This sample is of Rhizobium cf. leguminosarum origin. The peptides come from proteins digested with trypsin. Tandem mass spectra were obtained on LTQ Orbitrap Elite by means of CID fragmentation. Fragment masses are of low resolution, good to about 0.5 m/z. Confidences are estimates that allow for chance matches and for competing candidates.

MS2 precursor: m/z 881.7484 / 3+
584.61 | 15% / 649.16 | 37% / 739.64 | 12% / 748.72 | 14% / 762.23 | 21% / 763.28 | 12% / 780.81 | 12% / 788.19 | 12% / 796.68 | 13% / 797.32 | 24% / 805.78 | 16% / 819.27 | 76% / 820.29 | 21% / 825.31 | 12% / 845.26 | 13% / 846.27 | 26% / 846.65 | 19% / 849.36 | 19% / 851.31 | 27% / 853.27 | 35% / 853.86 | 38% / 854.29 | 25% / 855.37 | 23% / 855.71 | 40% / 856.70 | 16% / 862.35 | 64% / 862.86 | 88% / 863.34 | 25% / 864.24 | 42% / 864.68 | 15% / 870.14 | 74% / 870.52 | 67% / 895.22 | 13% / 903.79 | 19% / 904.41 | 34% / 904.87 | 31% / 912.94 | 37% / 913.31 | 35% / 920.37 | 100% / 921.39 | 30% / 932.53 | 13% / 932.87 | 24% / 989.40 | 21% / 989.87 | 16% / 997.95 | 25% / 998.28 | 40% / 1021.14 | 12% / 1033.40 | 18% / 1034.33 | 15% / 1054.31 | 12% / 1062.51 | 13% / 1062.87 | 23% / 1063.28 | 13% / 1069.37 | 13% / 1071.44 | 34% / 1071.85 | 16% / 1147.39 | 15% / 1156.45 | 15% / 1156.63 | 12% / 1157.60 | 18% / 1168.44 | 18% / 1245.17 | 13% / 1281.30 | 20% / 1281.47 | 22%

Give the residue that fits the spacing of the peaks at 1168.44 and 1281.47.
Peak-to-peak difference 113.03; matches leucine or isoleucine (L/I), residue mass 113.08.

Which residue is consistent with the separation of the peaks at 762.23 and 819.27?
Difference 57.04, in line with glycine (G) (residue mass 57.02).

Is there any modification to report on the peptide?
No, none to report.

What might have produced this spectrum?
  MTQQQWHEVINTNLTGLFNMTH, high, 99%

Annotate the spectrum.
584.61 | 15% n/a / 649.16 | 37% y5+ / 739.64 | 12% n/a / 748.72 | 14% b12++ / 762.23 | 21% y6+ / 763.28 | 12% y6+ 13C / 780.81 | 12% n/a / 788.19 | 12% y14++ / 796.68 | 13% n/a / 797.32 | 24% n/a / 805.78 | 16% b13++ / 819.27 | 76% y7+ / 820.29 | 21% y7+ 13C / 825.31 | 12% n/a / 845.26 | 13% n/a / 846.27 | 26% n/a / 846.65 | 19% n/a / 849.36 | 19% n/a / 851.31 | 27% n/a / 853.27 | 35% n/a / 853.86 | 38% n/a / 854.29 | 25% n/a / 855.37 | 23% n/a / 855.71 | 40% n/a / 856.70 | 16% n/a / 862.35 | 64% n/a / 862.86 | 88% b14++ / 863.34 | 25% n/a / 864.24 | 42% n/a / 864.68 | 15% n/a / 870.14 | 74% n/a / 870.52 | 67% n/a / 895.22 | 13% n/a / 903.79 | 19% n/a / 904.41 | 34% n/a / 904.87 | 31% n/a / 912.94 | 37% b15++ / 913.31 | 35% n/a / 920.37 | 100% y8+ / 921.39 | 30% y8+ 13C / 932.53 | 13% n/a / 932.87 | 24% n/a / 989.40 | 21% n/a / 989.87 | 16% n/a / 997.95 | 25% n/a / 998.28 | 40% b17++ / 1021.14 | 12% n/a / 1033.40 | 18% y9+ / 1034.33 | 15% y9+ 13C / 1054.31 | 12% n/a / 1062.51 | 13% n/a / 1062.87 | 23% n/a / 1063.28 | 13% n/a / 1069.37 | 13% b8+ / 1071.44 | 34% b18++ / 1071.85 | 16% n/a / 1147.39 | 15% y10+ / 1156.45 | 15% n/a / 1156.63 | 12% n/a / 1157.60 | 18% n/a / 1168.44 | 18% b9+ / 1245.17 | 13% n/a / 1281.30 | 20% n/a / 1281.47 | 22% b10+

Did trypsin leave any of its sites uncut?
No missed cleavages.

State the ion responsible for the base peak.
The peak at m/z 920.37 is y8+: the last 8 residues (TGLFNMTH), charge 1+.